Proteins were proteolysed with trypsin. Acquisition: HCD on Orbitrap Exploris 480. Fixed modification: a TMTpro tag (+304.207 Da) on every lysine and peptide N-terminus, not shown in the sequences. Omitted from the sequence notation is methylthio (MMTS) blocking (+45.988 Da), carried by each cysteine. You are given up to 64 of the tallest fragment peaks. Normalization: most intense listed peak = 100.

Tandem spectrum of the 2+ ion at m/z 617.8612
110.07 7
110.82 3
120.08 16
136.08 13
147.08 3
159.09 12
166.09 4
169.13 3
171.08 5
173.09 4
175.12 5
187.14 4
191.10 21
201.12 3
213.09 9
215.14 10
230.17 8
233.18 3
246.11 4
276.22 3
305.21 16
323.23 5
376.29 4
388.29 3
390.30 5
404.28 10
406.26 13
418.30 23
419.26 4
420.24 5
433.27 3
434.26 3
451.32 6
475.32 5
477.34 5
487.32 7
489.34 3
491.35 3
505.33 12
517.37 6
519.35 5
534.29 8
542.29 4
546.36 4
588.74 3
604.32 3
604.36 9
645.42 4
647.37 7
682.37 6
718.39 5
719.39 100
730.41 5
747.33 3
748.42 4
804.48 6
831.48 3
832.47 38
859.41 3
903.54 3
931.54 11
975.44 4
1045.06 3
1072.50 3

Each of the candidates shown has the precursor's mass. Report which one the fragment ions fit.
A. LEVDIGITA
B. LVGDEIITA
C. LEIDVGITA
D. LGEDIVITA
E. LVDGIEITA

LGEDIVITA, choice D.

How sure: 99%
Ion assignments: 173.09: y2-H2O | 187.14: int. IT-CO | 191.10: y2 | 215.14: int. IT | 305.21: whole tag | 390.30: a1 | 418.30: b1 | 475.32: b2 | 604.36: b3 | 719.39: b4 | 804.48: a5 | 832.47: b5 | 903.54: a6 | 931.54: b6